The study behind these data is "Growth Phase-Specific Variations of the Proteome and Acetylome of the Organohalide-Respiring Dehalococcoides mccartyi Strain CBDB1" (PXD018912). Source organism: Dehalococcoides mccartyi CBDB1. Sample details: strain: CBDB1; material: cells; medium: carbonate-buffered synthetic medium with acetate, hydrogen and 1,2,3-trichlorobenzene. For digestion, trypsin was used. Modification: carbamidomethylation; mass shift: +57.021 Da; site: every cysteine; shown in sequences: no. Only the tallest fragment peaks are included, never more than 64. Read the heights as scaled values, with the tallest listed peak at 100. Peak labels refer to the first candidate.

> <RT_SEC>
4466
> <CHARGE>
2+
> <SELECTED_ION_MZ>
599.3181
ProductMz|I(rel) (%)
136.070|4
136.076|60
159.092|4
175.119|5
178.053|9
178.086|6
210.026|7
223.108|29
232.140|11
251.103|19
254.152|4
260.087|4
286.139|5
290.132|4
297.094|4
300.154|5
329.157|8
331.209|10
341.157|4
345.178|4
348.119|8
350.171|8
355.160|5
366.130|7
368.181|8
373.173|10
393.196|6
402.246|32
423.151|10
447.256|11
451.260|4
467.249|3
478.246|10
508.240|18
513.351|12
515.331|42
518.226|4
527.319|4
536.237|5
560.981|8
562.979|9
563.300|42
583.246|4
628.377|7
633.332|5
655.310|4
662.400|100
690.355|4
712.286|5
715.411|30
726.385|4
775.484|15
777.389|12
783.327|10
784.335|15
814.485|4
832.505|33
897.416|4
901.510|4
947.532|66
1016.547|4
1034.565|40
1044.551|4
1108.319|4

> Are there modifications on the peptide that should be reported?
No, there is none to report.

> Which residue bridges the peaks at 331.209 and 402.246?
The two peaks differ by 71.037; this matches alanine (A), residue mass 71.037.

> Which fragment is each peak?
175.119: y1; 232.140: y2; 331.209: y3; 402.246: y4; 515.331: y5; 662.400: y6; 775.484: y7; 832.505: y8; 947.532: y9; 1034.565: y10; 251.103: b2; 366.130: b3; 423.151: b4; 536.237: b5; 1016.547: y10-H2O; 348.119: b3-H2O; 518.226: b5-H2O; 223.108: a2; 508.240: a5; 260.087: internal SDG; 286.139: internal DGL; 373.173: internal SDGL; 136.076: imm. Y

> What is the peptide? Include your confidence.
YSDGLFLAVGR
Estimated probability: 99%
Close rivals: none

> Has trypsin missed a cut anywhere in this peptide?
No missed sites.

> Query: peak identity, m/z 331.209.
At m/z 331.209: y3, corresponding to the last 3 residues (VGR), charge 1+.